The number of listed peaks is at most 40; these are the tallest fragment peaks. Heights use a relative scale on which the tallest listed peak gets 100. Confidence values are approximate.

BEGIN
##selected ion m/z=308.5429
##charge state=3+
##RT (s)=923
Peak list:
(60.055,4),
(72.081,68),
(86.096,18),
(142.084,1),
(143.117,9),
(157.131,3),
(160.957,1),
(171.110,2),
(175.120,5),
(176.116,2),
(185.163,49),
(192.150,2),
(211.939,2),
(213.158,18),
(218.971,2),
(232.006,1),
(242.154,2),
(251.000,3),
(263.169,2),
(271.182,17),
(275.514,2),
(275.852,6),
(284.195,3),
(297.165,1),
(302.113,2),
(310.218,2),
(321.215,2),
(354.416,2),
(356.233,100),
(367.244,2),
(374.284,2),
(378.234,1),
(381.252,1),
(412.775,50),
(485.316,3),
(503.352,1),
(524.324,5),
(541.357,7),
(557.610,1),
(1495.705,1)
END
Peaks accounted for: {"72.081": "imm V", "86.096": "imm L/I", "175.120": "y1", "185.163": "a2", "213.158": "b2", "271.182": "y4 2+", "284.195": "b3", "356.233": "y6 2+", "367.244": "internal PLR", "412.775": "y7 2+", "524.324": "y4-NH3", "541.357": "y4"}
Top hit: VLAVPLRR
Match confidence: highly likely, 95%
Mods: none; Error: -0.8 ppm; Matched intensity: 85%; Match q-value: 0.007; Precursor neutral mass: 922.607 Da

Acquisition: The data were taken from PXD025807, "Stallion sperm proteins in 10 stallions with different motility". Taxonomy: Equus caballus. Recorded for this sample: material: spermatozoa; method: reversed-phase UHPLC, positive ESI, Q-TOF, auto MS/MS, label-free. Proteins were digested with trypsin. Ions fragmented via CID.